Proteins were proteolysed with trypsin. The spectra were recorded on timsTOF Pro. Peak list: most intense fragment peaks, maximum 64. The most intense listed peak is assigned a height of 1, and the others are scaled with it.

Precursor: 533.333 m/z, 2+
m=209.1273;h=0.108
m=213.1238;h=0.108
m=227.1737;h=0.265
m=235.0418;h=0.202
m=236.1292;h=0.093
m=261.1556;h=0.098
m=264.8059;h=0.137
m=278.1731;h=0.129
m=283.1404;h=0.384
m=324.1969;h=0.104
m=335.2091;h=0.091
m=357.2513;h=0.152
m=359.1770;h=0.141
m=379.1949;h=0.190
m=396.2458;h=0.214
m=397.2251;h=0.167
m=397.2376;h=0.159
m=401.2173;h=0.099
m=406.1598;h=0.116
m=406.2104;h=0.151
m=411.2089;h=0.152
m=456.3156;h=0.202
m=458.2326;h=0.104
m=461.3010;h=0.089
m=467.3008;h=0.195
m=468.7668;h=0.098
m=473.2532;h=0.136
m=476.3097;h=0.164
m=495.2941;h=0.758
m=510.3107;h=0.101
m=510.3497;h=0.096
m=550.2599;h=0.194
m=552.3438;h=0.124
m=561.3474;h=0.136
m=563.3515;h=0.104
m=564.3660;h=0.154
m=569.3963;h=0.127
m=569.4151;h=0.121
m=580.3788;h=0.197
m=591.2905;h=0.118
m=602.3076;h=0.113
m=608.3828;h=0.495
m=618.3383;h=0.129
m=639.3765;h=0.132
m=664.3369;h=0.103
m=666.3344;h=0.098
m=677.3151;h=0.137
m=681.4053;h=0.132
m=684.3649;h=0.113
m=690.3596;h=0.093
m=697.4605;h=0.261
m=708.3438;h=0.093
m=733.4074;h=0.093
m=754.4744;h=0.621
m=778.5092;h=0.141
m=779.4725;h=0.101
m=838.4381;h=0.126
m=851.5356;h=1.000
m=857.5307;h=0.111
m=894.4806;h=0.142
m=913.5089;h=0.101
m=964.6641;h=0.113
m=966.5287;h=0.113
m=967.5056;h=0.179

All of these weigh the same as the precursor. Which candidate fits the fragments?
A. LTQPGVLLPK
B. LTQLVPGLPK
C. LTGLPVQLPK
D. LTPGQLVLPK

Answer D: LTPGQLVLPK. Matching the b and y ions to the spectrum gives 3 for A, 2 for B, 2 for C and 6 for D.

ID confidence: firm
What each peak is:
* 357.2513 = y(3)
* 456.3156 = y(4)
* 569.3963 = y(5)
* 697.4605 = y(6)
* 754.4744 = y(7)
* 851.5356 = y(8)
* 283.1404 = int. PGQ
* 495.2941 = int. PGQLV